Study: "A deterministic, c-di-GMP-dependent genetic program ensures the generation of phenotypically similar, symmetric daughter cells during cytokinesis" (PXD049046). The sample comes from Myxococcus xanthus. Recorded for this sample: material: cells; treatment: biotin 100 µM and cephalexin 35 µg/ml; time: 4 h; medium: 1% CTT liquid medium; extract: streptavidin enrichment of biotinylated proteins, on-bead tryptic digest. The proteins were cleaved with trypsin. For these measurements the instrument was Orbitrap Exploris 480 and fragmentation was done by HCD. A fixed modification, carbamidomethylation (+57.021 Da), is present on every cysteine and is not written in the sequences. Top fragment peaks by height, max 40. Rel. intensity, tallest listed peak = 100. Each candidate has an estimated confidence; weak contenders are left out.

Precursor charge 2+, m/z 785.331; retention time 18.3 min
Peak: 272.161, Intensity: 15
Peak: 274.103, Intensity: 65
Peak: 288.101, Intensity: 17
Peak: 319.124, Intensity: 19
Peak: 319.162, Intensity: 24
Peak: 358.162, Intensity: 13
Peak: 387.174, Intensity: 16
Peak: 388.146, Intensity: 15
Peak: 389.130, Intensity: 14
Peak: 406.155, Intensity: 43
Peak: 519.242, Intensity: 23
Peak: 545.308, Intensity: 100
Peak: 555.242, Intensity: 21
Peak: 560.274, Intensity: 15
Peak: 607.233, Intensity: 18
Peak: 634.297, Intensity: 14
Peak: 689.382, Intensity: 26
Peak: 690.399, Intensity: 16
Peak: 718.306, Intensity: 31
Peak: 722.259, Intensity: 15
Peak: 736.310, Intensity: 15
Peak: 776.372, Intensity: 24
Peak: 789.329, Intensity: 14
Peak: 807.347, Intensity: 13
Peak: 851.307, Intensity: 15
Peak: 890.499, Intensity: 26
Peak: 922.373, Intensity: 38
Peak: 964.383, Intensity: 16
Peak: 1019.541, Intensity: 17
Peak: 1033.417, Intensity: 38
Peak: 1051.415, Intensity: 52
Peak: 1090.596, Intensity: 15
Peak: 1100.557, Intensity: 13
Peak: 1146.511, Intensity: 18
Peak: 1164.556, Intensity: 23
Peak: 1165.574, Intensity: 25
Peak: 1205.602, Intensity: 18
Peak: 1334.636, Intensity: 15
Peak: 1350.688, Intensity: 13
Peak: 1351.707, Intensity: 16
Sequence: TVAGDEYADELSADN
Estimated confidence: almost certain, 99%
Modified residues: none
Formula: C64H96N16O30
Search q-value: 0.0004
Measured neutral mass: 1568.647 Da
Residues whose order the peaks leave open: T1-A3, G4-Y7, A13-N15
Ion assignments:
b3	272.161
int(SAD)	274.103
y3	319.124
int(DEL)	358.162
y4-H2O	388.146
y4-NH3	389.130
y4	406.155
y5	519.242
b6-H2O	555.242
b7-H2O	718.306
b7	736.310
b8	807.347
b9	922.373
b10	1051.415